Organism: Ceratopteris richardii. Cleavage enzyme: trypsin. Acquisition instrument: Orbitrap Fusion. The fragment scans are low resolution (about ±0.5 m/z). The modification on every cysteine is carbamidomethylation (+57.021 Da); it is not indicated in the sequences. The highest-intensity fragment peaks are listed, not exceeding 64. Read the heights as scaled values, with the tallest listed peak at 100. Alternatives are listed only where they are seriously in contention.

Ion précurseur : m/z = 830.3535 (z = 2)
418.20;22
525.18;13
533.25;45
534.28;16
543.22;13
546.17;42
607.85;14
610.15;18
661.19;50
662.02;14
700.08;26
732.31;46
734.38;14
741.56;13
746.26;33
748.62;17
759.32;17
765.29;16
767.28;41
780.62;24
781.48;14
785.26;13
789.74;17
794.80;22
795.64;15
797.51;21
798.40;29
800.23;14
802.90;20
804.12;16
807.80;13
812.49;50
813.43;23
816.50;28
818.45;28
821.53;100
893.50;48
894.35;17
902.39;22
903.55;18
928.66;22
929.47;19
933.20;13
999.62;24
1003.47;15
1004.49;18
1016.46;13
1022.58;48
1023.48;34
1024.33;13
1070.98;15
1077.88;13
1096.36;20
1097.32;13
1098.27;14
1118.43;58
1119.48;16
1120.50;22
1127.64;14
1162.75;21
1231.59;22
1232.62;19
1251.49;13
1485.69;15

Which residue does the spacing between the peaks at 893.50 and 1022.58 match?
The separation is 129.08, consistent with glutamate (E) at residue mass 129.04.

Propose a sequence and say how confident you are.
  DM(+15.99)M(+15.99)DIEFTVQENR [0.99]

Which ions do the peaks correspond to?
* 418.20 = y3
* 525.18 = b4
* 546.17 = y4
* 610.15 = a5
* 746.26 = y6
* 767.28 = b6
* 821.53 = p-H2O²⁺
* 893.50 = y7
* 894.35 = y7 isotope
* 1004.49 = y8-H2O
* 1022.58 = y8
* 1023.48 = y8 isotope
* 1096.36 = b9-H2O
* 1097.32 = b9-H2O isotope
* 1485.69 = b12

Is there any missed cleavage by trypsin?
Zero missed sites.

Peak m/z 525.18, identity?
The ion observed at m/z 525.18 is b4. It represents the first 4 residues (DMMD), charge 1+.

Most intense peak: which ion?
Assignment for m/z 821.53: p-H2O²⁺, i.e. the whole peptide after loss of water.